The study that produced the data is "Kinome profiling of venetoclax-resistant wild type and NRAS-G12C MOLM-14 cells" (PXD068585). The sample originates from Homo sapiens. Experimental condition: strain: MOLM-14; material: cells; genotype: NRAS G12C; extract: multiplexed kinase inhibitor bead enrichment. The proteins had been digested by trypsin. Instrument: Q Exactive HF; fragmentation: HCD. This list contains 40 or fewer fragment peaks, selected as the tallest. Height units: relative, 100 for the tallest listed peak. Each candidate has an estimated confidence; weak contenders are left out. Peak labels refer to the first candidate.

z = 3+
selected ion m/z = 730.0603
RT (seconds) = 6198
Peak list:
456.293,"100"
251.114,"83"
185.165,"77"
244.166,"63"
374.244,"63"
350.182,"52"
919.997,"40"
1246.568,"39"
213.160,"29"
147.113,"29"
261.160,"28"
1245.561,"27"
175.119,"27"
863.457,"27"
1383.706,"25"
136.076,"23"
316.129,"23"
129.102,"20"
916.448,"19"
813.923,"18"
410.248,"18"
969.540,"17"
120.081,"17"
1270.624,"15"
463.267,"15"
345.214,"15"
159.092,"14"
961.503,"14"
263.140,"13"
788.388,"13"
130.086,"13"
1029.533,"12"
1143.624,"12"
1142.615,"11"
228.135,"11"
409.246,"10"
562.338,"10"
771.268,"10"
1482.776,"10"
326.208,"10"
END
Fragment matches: y1 +R (175.119) | y4 +PAL (456.293) | y15++ (813.923) | y16++ +V (863.457) | y17++ +I (919.997) | y18++ +V (969.540) | b2 +(ac)-AH (251.114) | b3 +V (350.182) | b4 +I (463.267) | b5 +V (562.338)
Candidates, best first: {"(ac)-AHVIVMAATNRPNSIDPALR": "35%"}